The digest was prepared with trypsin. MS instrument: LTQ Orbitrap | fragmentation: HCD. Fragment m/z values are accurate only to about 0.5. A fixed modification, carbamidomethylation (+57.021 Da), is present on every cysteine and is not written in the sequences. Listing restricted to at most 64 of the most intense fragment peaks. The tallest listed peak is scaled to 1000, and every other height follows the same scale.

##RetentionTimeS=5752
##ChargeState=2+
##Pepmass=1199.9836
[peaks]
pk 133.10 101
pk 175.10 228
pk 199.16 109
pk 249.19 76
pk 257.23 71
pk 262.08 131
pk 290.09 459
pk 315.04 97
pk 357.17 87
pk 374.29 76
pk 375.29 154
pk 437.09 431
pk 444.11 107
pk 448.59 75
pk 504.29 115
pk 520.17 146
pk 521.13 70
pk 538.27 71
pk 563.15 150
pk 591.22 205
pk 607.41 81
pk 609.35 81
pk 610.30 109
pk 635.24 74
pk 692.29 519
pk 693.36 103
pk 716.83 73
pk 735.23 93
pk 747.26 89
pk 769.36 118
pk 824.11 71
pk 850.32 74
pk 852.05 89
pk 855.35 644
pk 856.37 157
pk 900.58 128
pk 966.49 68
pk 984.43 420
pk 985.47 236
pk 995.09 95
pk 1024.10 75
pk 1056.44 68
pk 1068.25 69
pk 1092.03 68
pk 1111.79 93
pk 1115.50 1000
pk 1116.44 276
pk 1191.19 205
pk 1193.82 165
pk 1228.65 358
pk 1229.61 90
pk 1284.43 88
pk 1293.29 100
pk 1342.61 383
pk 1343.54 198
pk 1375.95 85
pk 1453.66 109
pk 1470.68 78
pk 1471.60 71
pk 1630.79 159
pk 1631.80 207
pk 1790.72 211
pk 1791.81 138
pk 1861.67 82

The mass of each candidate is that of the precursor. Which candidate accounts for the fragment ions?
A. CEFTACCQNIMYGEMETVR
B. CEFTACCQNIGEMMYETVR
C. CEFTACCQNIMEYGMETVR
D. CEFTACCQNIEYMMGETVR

Choice C, CEFTACCQNIMEYGMETVR. Matching b and y ions: 18 for A, 16 for B, 20 for C and 17 for D.

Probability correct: 99%
Annotated peaks: 133.10 -> a(1); 175.10 -> y(1); 257.23 -> y(2)-NH3; 262.08 -> a(2); 290.09 -> b(2); 357.17 -> y(3)-H2O; 375.29 -> y(3); 437.09 -> b(3); 504.29 -> y(4); 520.17 -> b(4)-H2O; 538.27 -> b(4); 591.22 -> b(5)-H2O; 609.35 -> b(5); 635.24 -> y(5); 692.29 -> y(6); 693.36 -> y(6) M+1; 769.36 -> b(6); 855.35 -> y(7); 856.37 -> y(7) M+1; 966.49 -> y(8)-H2O; 984.43 -> y(8); 985.47 -> y(8) M+1; 1115.50 -> y(9); 1116.44 -> y(9) M+1; 1191.19 -> p-H2O^2; 1228.65 -> y(10); 1229.61 -> y(10) M+1; 1284.43 -> b(10); 1342.61 -> y(11); 1343.54 -> y(11) M+1; 1453.66 -> y(12)-NH3; 1470.68 -> y(12); 1471.60 -> y(12) M+1; 1630.79 -> y(13); 1790.72 -> y(14); 1791.81 -> y(14) M+1; 1861.67 -> y(15)